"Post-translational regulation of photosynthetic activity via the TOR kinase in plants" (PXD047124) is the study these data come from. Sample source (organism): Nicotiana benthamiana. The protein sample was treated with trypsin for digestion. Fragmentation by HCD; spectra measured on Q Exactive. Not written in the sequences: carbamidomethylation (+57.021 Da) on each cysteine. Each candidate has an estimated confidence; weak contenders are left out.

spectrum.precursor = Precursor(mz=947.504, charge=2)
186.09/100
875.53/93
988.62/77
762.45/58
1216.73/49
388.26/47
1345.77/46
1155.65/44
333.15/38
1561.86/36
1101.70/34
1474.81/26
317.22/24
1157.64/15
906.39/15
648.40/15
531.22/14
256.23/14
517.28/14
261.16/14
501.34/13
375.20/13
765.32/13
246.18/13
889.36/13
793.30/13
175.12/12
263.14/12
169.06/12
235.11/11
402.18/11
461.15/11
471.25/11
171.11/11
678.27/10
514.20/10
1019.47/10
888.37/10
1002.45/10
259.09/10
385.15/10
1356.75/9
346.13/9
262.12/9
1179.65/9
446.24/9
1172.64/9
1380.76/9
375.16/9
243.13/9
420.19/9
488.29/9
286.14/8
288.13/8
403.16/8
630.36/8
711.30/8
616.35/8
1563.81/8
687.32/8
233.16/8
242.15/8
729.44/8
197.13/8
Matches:
1) ANFSEEDLIINFIAAVK	99%
Modified residues: none
Chemical formula: C87H136N20O27
Calculated monoisotopic mass: 1892.9884 Da
Intensity explained: 75%
Cleavages seen: 14 of 16
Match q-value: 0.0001
Observed mass: 1892.993 Da
Identified fragments: 169.06 = b2-NH3; 171.11 = internal-AV; 186.09 = b2; 233.16 = internal-FI-CO; 235.11 = internal-FS; 242.15 = internal-AAV; 246.18 = y2; 259.09 = internal-EE; 261.16 = internal-FI; 262.12 = internal-NF; 317.22 = y3; 333.15 = b3; 375.20 = internal-INF; 388.26 = y4; 402.18 = b4-H2O; 403.16 = b4-NH3; 420.19 = b4; 446.24 = internal-NFIA; 461.15 = internal-SEED; 501.34 = y5; 531.22 = b5-H2O; 648.40 = y6; 678.27 = b6; 762.45 = y7; 793.30 = b7; 875.53 = y8; 888.37 = b8-H2O; 889.36 = b8-NH3; 906.39 = b8; 988.62 = y9; 1002.45 = b9-NH3; 1019.47 = b9; 1101.70 = y10; 1216.73 = y11; 1345.77 = y12; 1474.81 = y13; 1561.86 = y14